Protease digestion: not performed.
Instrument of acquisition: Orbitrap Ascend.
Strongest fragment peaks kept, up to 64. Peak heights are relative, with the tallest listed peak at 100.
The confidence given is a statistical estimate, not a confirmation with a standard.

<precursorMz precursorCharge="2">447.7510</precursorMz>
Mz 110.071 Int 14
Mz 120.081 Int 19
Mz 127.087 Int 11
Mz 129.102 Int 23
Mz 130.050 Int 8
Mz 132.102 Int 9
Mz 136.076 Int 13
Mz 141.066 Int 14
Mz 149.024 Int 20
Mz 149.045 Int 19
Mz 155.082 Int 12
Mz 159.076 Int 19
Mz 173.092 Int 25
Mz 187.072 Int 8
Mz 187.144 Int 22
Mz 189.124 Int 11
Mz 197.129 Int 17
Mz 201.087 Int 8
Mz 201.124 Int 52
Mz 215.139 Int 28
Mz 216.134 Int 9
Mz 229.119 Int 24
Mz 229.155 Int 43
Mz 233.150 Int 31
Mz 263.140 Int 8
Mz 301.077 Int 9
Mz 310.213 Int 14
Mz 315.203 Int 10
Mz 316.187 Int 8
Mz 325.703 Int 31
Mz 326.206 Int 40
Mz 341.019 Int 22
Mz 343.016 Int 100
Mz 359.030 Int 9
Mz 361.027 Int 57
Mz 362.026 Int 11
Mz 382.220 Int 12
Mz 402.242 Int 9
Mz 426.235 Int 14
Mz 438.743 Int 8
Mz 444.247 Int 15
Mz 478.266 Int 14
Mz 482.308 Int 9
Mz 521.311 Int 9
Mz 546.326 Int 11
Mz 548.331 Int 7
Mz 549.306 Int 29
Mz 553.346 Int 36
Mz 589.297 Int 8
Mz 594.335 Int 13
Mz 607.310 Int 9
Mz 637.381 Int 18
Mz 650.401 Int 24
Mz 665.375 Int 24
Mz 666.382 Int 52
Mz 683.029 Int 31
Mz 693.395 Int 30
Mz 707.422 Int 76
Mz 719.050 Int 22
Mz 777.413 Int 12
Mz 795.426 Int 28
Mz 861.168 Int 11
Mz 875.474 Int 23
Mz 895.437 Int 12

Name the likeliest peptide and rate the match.
1. VESKVYAV (0.95)

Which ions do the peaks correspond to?
136.08 is imm Y; 189.12 is y2; 201.12 is a2; 229.12 is b2; 426.24 is b4-H2O; 438.74 is parent-H2O^2; 444.25 is b4; 666.38 is y6; 777.41 is b7; 795.43 is y7

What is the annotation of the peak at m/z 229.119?
The signal at m/z 229.119 corresponds to b2, namely the first 2 residues (VE), charge 1+.

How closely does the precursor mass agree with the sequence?
Referenced to the computed m/z of 447.7502, the error is +1.8 ppm.

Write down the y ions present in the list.
y2, y6 and y7.

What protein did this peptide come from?
Cleavage and polyadenylation specificity factor subunit 1 (CPSF1, Q10570), residues 1029 to 1036.